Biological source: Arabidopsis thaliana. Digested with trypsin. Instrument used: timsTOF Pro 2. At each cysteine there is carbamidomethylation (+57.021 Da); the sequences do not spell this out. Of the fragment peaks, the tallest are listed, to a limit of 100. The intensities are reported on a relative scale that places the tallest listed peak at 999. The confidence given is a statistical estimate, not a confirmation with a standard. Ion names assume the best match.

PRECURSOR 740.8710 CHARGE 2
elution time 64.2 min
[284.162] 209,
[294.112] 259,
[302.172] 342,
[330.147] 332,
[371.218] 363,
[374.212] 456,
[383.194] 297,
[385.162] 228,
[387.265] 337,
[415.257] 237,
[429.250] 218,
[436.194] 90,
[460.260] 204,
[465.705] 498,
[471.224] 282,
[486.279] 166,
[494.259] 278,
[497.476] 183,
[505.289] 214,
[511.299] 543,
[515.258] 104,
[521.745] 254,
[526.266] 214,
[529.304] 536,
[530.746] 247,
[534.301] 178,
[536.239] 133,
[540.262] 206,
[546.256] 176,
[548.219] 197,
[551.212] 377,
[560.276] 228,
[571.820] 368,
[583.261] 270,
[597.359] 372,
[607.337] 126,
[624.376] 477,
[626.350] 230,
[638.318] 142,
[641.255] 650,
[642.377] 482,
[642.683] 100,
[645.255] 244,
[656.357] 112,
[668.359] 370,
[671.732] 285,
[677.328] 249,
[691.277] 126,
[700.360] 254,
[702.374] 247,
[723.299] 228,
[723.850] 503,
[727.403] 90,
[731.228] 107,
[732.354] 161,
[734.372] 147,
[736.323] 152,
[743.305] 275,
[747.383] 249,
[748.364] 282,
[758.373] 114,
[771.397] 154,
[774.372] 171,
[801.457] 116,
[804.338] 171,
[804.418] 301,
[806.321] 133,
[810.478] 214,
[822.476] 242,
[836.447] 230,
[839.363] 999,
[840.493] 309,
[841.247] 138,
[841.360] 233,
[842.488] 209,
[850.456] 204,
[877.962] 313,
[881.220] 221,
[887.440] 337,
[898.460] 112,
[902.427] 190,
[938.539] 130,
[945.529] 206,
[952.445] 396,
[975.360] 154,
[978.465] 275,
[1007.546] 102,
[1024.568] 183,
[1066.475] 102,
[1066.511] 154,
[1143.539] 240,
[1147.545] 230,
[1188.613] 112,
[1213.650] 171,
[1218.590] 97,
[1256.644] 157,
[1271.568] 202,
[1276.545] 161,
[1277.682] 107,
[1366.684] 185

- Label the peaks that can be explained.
  294.112,y3
641.255,y6
839.363,y8
952.445,y9
1066.475,y10
302.172,b3
415.257,b4
529.304,b5
642.377,b6
840.493,b8
1024.568,b10
284.162,b3-H2O
624.376,b6-H2O
822.476,b8-H2O
1007.546,b10-NH3
1256.644,b12-H2O
732.354,precursor-NH3++
383.194,int(PTPS)
546.256,int(PTPSY)

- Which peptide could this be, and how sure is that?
  * TTVINLPTPSYSMG (99%)

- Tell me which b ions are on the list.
  b3, b4, b5, b6, b8 and b10.

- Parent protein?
  NADP-dependent glyceraldehyde-3-phosphate dehydrogenase (ALDH11A3, Q1WIQ6), residues 483 to 496 (shared; other genes: 2).

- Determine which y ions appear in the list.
  y3, y6, y8, y9 and y10.

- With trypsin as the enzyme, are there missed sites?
  The peptide contains none.